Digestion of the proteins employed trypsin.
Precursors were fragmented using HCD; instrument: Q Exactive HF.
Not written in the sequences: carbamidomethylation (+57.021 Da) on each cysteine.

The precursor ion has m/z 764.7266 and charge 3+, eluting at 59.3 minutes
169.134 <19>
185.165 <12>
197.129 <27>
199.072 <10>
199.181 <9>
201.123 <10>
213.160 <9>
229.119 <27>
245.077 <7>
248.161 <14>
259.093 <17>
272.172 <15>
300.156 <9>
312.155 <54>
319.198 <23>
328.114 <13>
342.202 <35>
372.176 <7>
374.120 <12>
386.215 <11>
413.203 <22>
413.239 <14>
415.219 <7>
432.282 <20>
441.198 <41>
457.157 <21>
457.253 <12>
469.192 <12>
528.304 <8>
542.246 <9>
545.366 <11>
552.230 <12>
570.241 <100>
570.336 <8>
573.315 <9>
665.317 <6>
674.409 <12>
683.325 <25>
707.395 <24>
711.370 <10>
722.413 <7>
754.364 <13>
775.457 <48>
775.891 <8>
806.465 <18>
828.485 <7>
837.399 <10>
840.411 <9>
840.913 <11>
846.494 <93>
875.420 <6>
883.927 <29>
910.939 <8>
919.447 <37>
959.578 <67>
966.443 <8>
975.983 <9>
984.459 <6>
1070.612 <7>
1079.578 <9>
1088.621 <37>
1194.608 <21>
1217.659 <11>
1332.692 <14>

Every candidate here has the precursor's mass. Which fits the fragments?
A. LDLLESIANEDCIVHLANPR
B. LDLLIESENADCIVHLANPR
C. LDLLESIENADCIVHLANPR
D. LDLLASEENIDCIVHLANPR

Answer: D
b and y ions matched: 12 for A, 12 for B, 12 for C and 16 for D.

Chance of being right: 0.99
Assigned peaks:
919.447,y16++
342.202,b3+
883.927,y15++
229.119,b2+
707.395,y6+
1194.608,y10+
806.465,y7+
272.172,y2+
413.239,int. DLLA
457.253,y4+
840.913,y14++ isotope
386.215,y3+
711.370,y12++
201.123,a2+
840.411,y14++
1079.578,y9+
975.983,y17++
910.939,y16-NH3++
570.336,y5+
775.891,y13++
875.420,y15-NH3++